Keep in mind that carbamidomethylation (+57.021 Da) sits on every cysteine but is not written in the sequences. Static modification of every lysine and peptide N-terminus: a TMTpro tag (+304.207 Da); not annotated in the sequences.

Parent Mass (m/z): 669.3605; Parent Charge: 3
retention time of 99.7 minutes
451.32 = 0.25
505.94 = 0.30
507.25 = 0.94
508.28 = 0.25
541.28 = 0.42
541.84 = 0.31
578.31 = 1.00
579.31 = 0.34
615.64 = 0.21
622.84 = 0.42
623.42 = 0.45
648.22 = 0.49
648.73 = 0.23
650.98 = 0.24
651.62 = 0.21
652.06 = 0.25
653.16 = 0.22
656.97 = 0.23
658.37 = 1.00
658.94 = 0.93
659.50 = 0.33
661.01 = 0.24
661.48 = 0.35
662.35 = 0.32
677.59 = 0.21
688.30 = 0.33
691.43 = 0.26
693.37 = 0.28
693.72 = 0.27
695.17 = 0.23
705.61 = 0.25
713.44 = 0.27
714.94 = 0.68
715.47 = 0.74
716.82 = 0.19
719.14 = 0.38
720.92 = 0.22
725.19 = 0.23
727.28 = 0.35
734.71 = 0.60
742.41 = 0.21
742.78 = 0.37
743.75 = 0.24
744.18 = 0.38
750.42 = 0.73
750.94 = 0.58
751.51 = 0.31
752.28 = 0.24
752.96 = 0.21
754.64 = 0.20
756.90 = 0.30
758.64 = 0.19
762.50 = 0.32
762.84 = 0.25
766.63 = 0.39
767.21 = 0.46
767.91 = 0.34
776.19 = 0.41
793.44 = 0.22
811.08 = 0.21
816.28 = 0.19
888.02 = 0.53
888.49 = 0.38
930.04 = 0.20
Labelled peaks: 578.31: y5; 658.37: b10^2; 507.25: y4; 750.42: b12^2; 714.94: b11^2; 888.02: b14^2; 622.84: b9^2; 541.28: b8^2; 579.31: y5 13C; 762.50: y7; 691.43: y6; 508.28: y4 13C
Candidate: SYTVAIAAYALAQM[Oxidation]GR
Confidence in the match: 90%
Competing matches: none in contention
Modified residues: oxidation on M14
Backbone bonds with an ion: 6 of 15
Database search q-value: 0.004
Residues whose order the peaks leave open: S1-A8, Q13-M14, G15-R16

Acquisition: The sample was sourced from Macaca mulatta. Sample conditions: run type: fraction series; material: seminal fluid; mixed conditions: pre-THC, moderate THC, heavy THC and post-discontinuation samples plus pooled reference. The protein sample was treated with trypsin for digestion. Spectra were acquired on Orbitrap Fusion. Fragment tolerance: 0.5 m/z.